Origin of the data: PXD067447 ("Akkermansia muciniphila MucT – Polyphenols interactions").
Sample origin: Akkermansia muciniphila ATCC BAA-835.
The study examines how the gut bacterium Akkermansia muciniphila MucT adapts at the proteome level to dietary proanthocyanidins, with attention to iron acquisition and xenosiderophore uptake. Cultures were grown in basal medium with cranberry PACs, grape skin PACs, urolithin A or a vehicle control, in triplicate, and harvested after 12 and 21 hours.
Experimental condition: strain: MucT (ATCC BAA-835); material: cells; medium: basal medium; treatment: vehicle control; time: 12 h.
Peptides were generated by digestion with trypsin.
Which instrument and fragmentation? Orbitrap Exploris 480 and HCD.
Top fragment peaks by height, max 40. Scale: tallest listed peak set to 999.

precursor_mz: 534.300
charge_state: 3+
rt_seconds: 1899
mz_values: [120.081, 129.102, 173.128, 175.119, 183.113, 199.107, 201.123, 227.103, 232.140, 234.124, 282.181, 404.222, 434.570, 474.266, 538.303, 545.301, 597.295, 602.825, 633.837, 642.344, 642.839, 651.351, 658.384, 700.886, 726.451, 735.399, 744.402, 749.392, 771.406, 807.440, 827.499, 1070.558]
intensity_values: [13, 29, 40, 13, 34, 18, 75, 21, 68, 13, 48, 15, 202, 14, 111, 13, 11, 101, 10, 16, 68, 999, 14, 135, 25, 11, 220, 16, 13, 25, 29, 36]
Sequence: LSVPEFNRLALEGR, probability 99%
Modifications: none
Backbone bonds with an ion: 10 of 13
Protein: ATP-dependent zinc metalloprotease FtsH (ftsH, B2UMY1)
Position in protein: 153-166
Order not shown by the fragments: F6-R8, L11-E12
Fragment ions:
ion	m/z
F immonium	120.08
a2	173.13
y1	175.12
b2-18	183.11
internal PE-28	199.11
b2	201.12
internal PE	227.10
y2	232.14
b3-18	282.18
y11(3+)	434.57
y4	474.27
y9(2+)	538.30
y5	545.30
y10(2+)	602.83
y11-18(2+)	642.34
y11-17(2+)	642.84
y11(2+)	651.35
y6	658.38
y12(2+)	700.89
y13-18(2+)	735.40
y13(2+)	744.40